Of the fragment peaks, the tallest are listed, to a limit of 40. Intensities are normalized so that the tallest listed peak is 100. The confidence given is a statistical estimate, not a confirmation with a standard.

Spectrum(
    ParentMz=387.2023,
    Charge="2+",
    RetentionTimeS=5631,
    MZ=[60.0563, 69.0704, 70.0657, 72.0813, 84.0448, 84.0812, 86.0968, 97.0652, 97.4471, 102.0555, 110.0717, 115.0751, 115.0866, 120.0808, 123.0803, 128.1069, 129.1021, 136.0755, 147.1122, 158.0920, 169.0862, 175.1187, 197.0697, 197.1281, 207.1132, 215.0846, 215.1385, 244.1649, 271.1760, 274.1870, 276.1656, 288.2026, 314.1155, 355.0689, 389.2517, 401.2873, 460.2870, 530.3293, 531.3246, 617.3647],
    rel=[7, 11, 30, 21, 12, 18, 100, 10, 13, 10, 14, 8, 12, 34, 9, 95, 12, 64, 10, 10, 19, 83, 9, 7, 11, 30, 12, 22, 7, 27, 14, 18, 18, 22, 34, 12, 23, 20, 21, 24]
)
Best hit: C[Pyro-carbamidomethyl]VAALTR (0.75); other (0.25)
Neutral mass: 772.390 Da
Marked peaks:
- imm(V), 72.0813
- imm(L/I), 86.0968
- y1-17, 158.0920
- y1, 175.1187
- a2, 215.0846
- y2, 276.1656
- b3, 314.1155
- y3, 389.2517
- y4, 460.2870
- y5, 531.3246

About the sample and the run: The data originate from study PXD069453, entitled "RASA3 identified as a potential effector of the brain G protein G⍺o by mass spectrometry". The sample originates from Mus musculus. The sample: material: whole brain lysate immunoprecipitate; treatment: anti-Gαo IP, GDP; dose: 100 µM nucleotide; extract: gel plug in-gel tryptic digest. Peptides were generated by digestion with trypsin. Instrument: Q Exactive Plus (fragmentation by HCD).